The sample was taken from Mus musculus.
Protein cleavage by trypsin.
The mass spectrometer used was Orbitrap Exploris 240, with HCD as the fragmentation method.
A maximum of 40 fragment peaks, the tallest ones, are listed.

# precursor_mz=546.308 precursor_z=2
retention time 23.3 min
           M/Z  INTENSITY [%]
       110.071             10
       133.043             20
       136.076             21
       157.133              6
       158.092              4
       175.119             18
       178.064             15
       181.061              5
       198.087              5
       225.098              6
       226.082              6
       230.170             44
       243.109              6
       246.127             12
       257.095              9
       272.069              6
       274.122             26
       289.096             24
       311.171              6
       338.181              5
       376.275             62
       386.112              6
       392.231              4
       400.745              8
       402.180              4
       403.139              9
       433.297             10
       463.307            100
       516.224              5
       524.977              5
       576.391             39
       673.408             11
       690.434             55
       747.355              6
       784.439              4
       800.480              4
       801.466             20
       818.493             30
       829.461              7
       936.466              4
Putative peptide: IC[Carbamidomethyl]QNLSK[TMT6plex]
Assignment confidence: 0.99
Modified residues: carbamidomethylation on C2 and a TMT 6/10/11-plex tag on K7
Chemical formula: C43[13C]4H83N12[15N]O14S
Theoretical neutral mass: 1090.6008 Da
Share of listed intensity explained: 74%
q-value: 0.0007
Protein: Vitamin D-binding protein (Gc, P21614)
Taxon: Mus musculus
Order not fixed by the main ion series: I1-C2
Identified fragments: Imm-C(cam) = 133.04; intact tag = 230.17; internal-QN = 243.11; a2 = 246.13; b2 = 274.12; internal-C[Carbamidomethyl]Q = 289.10; y1 = 376.28; y5-H2O(2+) = 400.75; b3 = 402.18; internal-C[Carbamidomethyl]QN = 403.14; y2 = 463.31; b4 = 516.22; y3 = 576.39; y4-NH3 = 673.41; y4 = 690.43; y5-H2O = 800.48; y5-NH3 = 801.47; y5 = 818.49